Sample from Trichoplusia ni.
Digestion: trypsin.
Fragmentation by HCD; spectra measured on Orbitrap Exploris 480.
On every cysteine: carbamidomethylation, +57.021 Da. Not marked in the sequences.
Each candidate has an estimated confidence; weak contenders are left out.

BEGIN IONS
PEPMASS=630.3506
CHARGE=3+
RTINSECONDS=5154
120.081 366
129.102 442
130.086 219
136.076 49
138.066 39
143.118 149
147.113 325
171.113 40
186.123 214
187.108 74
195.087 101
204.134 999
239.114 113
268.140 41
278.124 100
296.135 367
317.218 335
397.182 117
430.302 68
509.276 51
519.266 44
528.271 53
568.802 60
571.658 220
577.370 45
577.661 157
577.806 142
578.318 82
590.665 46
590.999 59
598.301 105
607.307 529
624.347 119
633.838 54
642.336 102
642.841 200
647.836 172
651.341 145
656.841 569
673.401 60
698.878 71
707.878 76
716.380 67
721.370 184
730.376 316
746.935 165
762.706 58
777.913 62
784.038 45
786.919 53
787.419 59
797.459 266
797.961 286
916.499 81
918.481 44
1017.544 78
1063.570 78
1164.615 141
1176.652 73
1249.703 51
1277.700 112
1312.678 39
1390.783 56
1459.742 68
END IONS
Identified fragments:
120.081 → immonium F
129.102 → y1-H2O
130.086 → y1-NH3
143.118 → IG-CO internal
147.113 → y1
171.113 → IG internal
186.123 → y2-H2O
187.108 → y2-NH3
195.087 → GH internal
204.134 → y2
239.114 → HT internal
268.140 → a3
278.124 → b3-H2O
296.135 → b3
317.218 → y3
397.182 → b4
430.302 → y4
577.370 → y5
577.661 → y15 3+
598.301 → b11-H2O 2+
607.307 → b11 2+
624.347 → precursor-H2O 3+
647.836 → b12-H2O 2+
656.841 → b12 2+
673.401 → y12 2+
721.370 → b13-H2O 2+
730.376 → b13 2+
746.935 → y13 2+
777.913 → b14-H2O 2+
786.919 → b14 2+
787.419 → b14 2+ M+1
797.459 → y14 2+
797.961 → y14 2+ M+1
1312.678 → b12
1459.742 → b13
Rank 1: TGHTFATRLNNVFIIGK (confidence 99%)
Mods: none | Molecular formula: C86H137N25O23 | Calculated mass: 1888.0319 Da | Matched intensity: 75% | Backbone bonds with an ion: 10 of 16 | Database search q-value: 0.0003 | From protein: 40S ribosomal protein S4 (LOC113495374, A0A7E5VNH5) | Protein positions: 214-230 | Cleavage: one end was not made by the enzyme